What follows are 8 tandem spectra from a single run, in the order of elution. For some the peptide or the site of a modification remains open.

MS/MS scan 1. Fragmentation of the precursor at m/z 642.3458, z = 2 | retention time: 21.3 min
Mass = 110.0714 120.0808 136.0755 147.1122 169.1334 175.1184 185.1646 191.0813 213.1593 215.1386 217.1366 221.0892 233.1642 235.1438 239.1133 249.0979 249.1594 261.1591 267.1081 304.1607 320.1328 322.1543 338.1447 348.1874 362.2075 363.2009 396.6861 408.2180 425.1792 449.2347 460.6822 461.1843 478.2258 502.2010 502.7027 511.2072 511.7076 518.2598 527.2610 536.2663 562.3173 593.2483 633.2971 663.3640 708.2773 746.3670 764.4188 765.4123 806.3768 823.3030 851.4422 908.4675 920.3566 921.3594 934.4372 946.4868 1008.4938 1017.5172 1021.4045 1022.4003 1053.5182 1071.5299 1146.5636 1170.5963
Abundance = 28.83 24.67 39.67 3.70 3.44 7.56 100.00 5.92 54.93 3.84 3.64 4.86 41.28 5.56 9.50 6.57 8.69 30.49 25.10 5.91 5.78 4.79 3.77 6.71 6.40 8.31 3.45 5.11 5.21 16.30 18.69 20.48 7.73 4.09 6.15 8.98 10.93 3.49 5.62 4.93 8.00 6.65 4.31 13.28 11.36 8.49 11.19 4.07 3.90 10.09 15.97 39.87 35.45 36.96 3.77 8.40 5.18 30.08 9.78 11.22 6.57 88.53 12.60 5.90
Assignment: IVYGSTTLTNSK
Confidence: firm, 99%
PTMs: none; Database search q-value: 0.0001; From protein: Protein sly1 homolog (NEZAVI_LOCUS15870, A0A9P0HSJ0); Position in protein: 604-615
Interpreted peaks: 147.11 (y1+) | 348.19 (y3+) | 449.23 (y4+) | 562.32 (y5+) | 663.36 (y6+) | 764.42 (y7+) | 851.44 (y8+) | 908.47 (y9+) | 1071.53 (y10+) | 536.27 (y10++) | 1170.60 (y11+) | 213.16 (b2+) | 1053.52 (y10-H2O+) | 527.26 (y10-H2O++) | 185.16 (a2+) | 215.14 (int. TL) | 221.09 (int. YG) | 136.08 (imm(Y))

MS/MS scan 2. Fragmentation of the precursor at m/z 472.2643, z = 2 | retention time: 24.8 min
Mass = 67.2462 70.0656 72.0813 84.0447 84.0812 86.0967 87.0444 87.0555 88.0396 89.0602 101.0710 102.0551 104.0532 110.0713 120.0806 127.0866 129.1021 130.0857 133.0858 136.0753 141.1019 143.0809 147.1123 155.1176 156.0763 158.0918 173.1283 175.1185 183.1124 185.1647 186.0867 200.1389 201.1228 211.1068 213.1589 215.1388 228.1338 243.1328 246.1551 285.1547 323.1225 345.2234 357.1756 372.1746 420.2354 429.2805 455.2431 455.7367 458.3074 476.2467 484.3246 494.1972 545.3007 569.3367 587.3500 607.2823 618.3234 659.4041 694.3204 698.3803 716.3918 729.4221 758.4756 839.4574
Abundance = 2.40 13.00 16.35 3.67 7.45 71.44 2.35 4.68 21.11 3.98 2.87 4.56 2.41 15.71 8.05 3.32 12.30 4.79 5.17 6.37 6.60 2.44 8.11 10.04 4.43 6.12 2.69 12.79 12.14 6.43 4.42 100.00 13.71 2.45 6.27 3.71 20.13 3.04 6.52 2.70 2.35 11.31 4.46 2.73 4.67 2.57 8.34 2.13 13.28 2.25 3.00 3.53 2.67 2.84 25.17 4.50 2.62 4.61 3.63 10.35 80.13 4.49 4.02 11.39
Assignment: NIEEIVAR
Confidence: firm, 99%
PTMs: none; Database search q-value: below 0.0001; From protein: C-1-tetrahydrofolate synthase, cytoplasmic (NEZAVI_LOCUS4394, A0A9P0EES2); Position in protein: 238-245
Interpreted peaks: 175.12 (y1+) | 246.16 (y2+) | 345.22 (y3+) | 458.31 (y4+) | 587.35 (y5+) | 716.39 (y6+) | 228.13 (b2+) | 357.18 (b3+) | 158.09 (y1-NH3+) | 569.34 (y5-H2O+) | 211.11 (b2-NH3+) | 87.06 (a1+) | 200.14 (a2+) | 185.16 (int. IV-CO) | 213.16 (int. IV) | 215.14 (int. IE-CO) | 243.13 (int. IE) | 372.17 (int. IEE) | 72.08 (imm(V)) | 84.04 (imm(E-H2O)) | 86.10 (imm(L/I)) | 102.06 (imm(E))

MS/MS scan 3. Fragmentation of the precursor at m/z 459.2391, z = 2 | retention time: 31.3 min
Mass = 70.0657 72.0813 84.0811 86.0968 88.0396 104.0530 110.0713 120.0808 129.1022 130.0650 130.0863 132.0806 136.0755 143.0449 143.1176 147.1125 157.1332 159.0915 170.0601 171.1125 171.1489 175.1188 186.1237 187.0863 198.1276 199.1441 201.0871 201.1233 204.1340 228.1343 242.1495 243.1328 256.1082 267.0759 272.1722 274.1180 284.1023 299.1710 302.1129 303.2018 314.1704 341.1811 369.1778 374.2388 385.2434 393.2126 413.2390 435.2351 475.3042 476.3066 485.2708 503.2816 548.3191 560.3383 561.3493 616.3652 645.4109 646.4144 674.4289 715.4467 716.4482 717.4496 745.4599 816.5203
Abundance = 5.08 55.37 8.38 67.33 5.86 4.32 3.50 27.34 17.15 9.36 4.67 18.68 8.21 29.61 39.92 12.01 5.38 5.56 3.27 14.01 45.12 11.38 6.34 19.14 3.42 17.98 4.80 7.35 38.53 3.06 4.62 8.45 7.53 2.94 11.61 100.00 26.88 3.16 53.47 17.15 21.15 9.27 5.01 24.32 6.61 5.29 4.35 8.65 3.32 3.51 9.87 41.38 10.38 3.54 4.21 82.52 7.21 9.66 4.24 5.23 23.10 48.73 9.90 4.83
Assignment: DWIEAVGK
Confidence: firm, 99%
PTMs: none; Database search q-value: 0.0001; From protein: Tetraspanin (NEZAVI_LOCUS9142, A0A9P0MP92); Position in protein: 153-160
Interpreted peaks: 147.11 (y1+) | 204.13 (y2+) | 303.20 (y3+) | 374.24 (y4+) | 503.28 (y5+) | 616.37 (y6+) | 302.11 (b2+) | 129.10 (y1-H2O+) | 130.09 (y1-NH3+) | 186.12 (y2-H2O+) | 485.27 (y5-H2O+) | 393.21 (y7-NH3++) | 284.10 (b2-H2O+) | 88.04 (a1+) | 274.12 (a2+) | 143.12 (int. AV-CO) | 171.11 (int. AV) | 201.09 (int. EA) | 228.13 (int. AVG) | 243.13 (int. IE) | 314.17 (int. IEA) | 413.24 (int. IEAV) | 72.08 (imm(V)) | 84.08 (imm(K-NH3)) | 86.10 (imm(L/I)) | 159.09 (imm(W))

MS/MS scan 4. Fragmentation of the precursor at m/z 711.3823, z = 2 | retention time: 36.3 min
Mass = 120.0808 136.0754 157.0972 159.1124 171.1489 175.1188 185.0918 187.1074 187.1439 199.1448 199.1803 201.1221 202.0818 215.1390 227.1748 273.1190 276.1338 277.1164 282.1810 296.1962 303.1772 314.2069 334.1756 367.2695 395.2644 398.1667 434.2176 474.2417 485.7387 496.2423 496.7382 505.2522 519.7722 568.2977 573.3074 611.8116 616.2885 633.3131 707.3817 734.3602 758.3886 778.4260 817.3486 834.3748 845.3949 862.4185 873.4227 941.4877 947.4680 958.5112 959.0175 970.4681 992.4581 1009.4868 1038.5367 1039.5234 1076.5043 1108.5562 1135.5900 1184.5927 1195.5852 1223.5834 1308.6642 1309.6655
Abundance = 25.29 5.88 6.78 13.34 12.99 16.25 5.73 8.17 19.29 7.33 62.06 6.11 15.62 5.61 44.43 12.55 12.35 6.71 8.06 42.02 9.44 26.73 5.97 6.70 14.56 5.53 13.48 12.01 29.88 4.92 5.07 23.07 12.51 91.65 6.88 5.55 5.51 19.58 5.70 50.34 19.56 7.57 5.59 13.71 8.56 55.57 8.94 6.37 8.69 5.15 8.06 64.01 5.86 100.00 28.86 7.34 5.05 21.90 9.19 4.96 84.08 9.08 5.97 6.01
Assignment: ILSVFQTQAMQR
Confidence: firm, 99%
PTMs: none; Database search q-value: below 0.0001; From protein: K Homology domain-containing protein (NEZAVI_LOCUS5212, A0A9P0H3T1); Position in protein: 116-127
Interpreted peaks: 175.12 (y1+) | 303.18 (y2+) | 434.22 (y3+) | 505.25 (y4+) | 633.31 (y5+) | 734.36 (y6+) | 862.42 (y7+) | 1009.49 (y8+) | 1108.56 (y9+) | 1195.59 (y10+) | 1308.66 (y11+) | 227.17 (b2+) | 314.21 (b3+) | 616.29 (y5-NH3+) | 845.39 (y7-NH3+) | 992.46 (y8-NH3+) | 496.24 (y8-H2O++) | 496.74 (y8-NH3++) | 296.20 (b3-H2O+) | 395.26 (b4-H2O+) | 199.18 (a2+) | 159.11 (int. SV-CO) | 187.11 (int. SV) | 276.13 (int. FQ) | 334.18 (int. SVF) | 120.08 (imm(F)) | 1309.67 (y11+ isotope)
Further peaks fit a co-eluting peptide: ISSPPYAQVFASR, 2+, precursor 711.87. Ions: 201.12 (b2+) | 707.38 (y6+) | 941.49 (y8+) | 1038.54 (y9+) | 1135.59 (y10+)

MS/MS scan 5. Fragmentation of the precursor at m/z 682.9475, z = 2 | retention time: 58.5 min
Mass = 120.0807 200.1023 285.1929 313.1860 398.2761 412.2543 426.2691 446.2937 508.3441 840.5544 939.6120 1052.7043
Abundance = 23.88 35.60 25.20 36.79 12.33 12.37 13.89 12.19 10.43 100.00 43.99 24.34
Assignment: GAALLVPALLISVK
Confidence: good, 90%
PTMs: none; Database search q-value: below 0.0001; From protein: DEP domain-containing protein (NEZAVI_LOCUS15802, A0A9P0HVP7); Position in protein: 237-250
Interpreted peaks: 446.29 (y4+) | 840.55 (y8+) | 939.61 (y9+) | 1052.70 (y10+) | 200.10 (b3+) | 313.19 (b4+) | 426.27 (b5+) | 285.19 (a4+) | 398.28 (a5+) | 508.34 (int. PALLI)

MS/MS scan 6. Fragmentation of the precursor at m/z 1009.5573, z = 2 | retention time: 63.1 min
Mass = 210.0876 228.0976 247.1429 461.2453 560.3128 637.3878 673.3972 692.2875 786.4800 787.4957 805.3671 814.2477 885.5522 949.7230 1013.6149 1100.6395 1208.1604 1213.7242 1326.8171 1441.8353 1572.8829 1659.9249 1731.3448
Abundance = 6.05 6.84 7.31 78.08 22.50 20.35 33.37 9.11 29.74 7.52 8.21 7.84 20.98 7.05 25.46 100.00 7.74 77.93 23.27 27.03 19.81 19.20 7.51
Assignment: ASSLSMDIISQVILVGAGTR
Confidence: good, 90%
PTMs: none; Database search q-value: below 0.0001; From protein: Hypoxia up-regulated protein 1 (NEZAVI_LOCUS3009, A0A9P0H3Q8); Position in protein: 360-379
Interpreted peaks: 461.25 (y5+) | 560.31 (y6+) | 673.40 (y7+) | 786.48 (y8+) | 885.55 (y9+) | 1013.61 (y10+) | 1100.64 (y11+) | 1213.72 (y12+) | 1326.82 (y13+) | 1441.84 (y14+) | 1572.88 (y15+) | 1659.92 (y16+) | 692.29 (b7+) | 805.37 (b8+) | 228.10 (b3-H2O+)

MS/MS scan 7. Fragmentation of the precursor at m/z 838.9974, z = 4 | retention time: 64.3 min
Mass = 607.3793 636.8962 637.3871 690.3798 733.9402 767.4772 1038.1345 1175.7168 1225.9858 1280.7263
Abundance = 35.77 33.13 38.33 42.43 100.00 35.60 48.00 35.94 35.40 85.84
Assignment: SPPPPTLPPPVSLPPIVSLPPPPPLTPIVPVSR
Confidence: tentative, 60%
Interpreted peaks: 767.48 (y7+) | 1175.72 (y11+) | 733.94 (y14++) | 690.38 (b7+) | 1280.73 (b13+) | 607.38 (int. PPIVSL)

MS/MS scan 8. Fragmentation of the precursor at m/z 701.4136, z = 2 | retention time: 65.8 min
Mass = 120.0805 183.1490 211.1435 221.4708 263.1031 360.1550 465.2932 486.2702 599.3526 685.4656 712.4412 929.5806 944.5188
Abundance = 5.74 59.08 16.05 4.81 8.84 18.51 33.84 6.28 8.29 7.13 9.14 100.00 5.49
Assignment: FDPLPFLQILAK
Confidence: good, 90%
PTMs: none; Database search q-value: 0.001; From protein: Uncharacterized protein (NEZAVI_LOCUS10363, A0A9P0HGC8); Position in protein: 272-283
Interpreted peaks: 685.47 (y6+) | 929.58 (y8+) | 465.29 (y8++) | 263.10 (b2+) | 360.16 (b3+) | 183.15 (int. PL-CO) | 211.14 (int. PL) | 486.27 (int. PFLQ) | 599.35 (int. PFLQI) | 712.44 (int. PFLQIL) | 120.08 (imm(F))

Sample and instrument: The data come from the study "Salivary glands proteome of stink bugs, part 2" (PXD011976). In terms of species, the sample is from Nezara viridula. Sample conditions: material: salivary glands; sex and stage: mature female; extract: soluble protein extract, trypsin digest. Digestion: trypsin. The experiment used Q Exactive Plus as its mass spectrometer.